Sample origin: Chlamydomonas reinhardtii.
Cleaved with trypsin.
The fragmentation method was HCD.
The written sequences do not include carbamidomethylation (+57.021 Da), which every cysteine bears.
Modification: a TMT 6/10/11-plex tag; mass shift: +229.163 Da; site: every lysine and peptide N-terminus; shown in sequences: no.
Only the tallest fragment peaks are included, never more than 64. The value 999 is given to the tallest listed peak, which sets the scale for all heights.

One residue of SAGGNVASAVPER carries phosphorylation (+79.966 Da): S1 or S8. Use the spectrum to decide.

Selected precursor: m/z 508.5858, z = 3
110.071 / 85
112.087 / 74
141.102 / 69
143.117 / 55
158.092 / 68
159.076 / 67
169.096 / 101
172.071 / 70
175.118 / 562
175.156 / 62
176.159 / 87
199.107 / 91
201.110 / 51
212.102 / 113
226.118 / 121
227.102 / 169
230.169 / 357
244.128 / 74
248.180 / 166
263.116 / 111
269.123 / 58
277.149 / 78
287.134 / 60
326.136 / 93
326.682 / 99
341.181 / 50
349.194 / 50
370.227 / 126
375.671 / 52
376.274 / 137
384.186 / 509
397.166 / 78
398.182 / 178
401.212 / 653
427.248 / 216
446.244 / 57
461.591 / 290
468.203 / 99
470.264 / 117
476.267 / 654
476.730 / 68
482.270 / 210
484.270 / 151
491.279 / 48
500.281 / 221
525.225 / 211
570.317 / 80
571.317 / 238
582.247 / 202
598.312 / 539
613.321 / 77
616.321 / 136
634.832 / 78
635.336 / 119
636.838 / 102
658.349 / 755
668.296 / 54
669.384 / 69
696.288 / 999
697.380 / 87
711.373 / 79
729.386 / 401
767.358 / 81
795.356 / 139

y6 at 658.349, b5 at 696.288 and y7 at 729.386 can be explained by S1 but not by S8. So it is S1: S(+79.97)AGGNVASAVPER.

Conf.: 0.99
Fragment assignments:
| m/z | ion |
|---|---|
| 175.118 | y1 |
| 401.212 | y3 |
| 201.110 | y3^2 |
| 500.281 | y4 |
| 571.317 | y5 |
| 658.349 | y6 |
| 729.386 | y7 |
| 397.166 | b1 |
| 468.203 | b2 |
| 525.225 | b3 |
| 582.247 | b4 |
| 696.288 | b5 |
| 795.356 | b6 |
| 158.092 | y1-17 |
| 287.134 | y2-17 |
| 384.186 | y3-17 |
| 482.270 | y4-18 |
| 711.373 | y7-18 |
| 370.227 | b2-98 |
| 427.248 | b3-98 |
| 484.270 | b4-98 |
| 598.312 | b5-98 |
| 697.380 | b6-98 |
| 668.296 | a5 |
| 767.358 | a6 |
| 159.076 | AS internal |
| 172.071 | GN internal |
| 199.107 | PE-28 internal |
| 227.102 | PE internal |
| 112.087 | imm R-17 |
| 230.169 | intact tag |